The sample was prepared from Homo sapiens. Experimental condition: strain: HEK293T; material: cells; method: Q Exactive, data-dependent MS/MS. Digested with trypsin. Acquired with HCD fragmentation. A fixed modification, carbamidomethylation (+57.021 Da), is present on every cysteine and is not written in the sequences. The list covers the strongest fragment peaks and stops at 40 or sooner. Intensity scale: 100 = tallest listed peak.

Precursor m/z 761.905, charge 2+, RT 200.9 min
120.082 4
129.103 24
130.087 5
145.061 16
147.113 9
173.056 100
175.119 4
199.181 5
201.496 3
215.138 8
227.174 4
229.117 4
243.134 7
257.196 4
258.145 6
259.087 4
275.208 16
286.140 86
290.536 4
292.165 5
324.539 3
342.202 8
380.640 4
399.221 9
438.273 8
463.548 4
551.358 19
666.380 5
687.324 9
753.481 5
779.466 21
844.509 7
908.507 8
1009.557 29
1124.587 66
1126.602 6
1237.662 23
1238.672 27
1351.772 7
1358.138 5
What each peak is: 129.103 (y(1)-H2O), 130.087 (y(1)-NH3), 145.061 (a(1)), 147.113 (y(1)), 173.056 (b(1)), 199.181 (int(LL-CO)), 215.138 (int(EL-CO)), 227.174 (int(LL)), 229.117 (int(LD)), 243.134 (int(EL)), 257.196 (y(2)-H2O), 258.145 (a(2)), 275.208 (y(2)), 286.140 (b(2)), 292.165 (int(YK)), 342.202 (int(LLD)), 399.221 (b(3)), 438.273 (y(3)), 551.358 (y(4)), 666.380 (y(5)), 779.466 (y(6)), 908.507 (y(7)), 1009.557 (y(8)), 1124.587 (y(9)), 1237.662 (y(10)), 1238.672 (y(10) isotope)
Sequence: [Carbamyl]-ELLDTELDLYKK
Assignment confidence: 99%
Alternatives: none found
Modified residues: carbamylation on the N-terminus; Molecular formula: C68H111N15O24; Backbone bonds with an ion: 11 of 11; Taxon: Homo sapiens; Measured neutral mass: 1521.795 Da; Stretches of unproven order: none